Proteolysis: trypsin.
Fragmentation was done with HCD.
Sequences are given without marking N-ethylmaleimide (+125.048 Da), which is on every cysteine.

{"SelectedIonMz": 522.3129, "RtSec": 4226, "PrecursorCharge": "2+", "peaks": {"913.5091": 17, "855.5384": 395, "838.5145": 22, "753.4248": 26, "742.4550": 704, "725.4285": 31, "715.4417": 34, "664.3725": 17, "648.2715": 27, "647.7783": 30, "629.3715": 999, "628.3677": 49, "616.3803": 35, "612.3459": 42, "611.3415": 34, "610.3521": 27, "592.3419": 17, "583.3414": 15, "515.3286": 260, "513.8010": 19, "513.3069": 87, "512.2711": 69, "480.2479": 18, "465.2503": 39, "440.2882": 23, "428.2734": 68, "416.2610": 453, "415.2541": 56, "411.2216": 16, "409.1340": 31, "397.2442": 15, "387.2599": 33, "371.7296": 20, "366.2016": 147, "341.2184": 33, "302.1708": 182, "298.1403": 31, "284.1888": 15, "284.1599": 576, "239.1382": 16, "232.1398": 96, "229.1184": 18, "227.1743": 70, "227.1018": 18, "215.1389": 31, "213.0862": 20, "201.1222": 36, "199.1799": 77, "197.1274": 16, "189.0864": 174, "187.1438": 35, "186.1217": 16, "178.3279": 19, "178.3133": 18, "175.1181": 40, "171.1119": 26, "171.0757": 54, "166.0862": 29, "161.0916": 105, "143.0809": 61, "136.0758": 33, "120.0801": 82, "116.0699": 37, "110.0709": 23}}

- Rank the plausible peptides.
  STLLNVLAGR
Est. probability: 99%
Runners-up: none

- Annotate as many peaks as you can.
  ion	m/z
a2	161.0916
b2-H2O	171.0757
y1	175.1181
internal-TL-CO	187.1438
b2	189.0864
internal-TL-H2O	197.1274
internal-LL-CO	199.1799
internal-TL	215.1389
internal-LL	227.1743
y2	232.1398
b3-H2O	284.1599
b3	302.1708
internal-LLN	341.2184
y7(2+)	371.7296
a4	387.2599
b4-H2O	397.2442
b4	415.2541
y4	416.2610
y8(2+)	428.2734
internal-LLNV	440.2882
b5-NH3	512.2711
p-H2O(2+)	513.3069
p-NH3(2+)	513.8010
y5	515.3286
b6-H2O	610.3521
b6-NH3	611.3415
y6-NH3	612.3459
b6	628.3677
y6	629.3715
y7-NH3	725.4285
y7	742.4550
y8-NH3	838.5145
y8	855.5384

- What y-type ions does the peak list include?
  y1, y2, y4, y5, y6, y7 and y8.

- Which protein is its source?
  ABC drug exporter AtrF (Rt10032_c01g0134, A0A511K747, Rhodotorula toruloides), residues 841 to 850; it is shared, with other genes numbering 2.

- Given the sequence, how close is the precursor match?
  Calculated m/z 522.3140 implies an error of -2.2 ppm.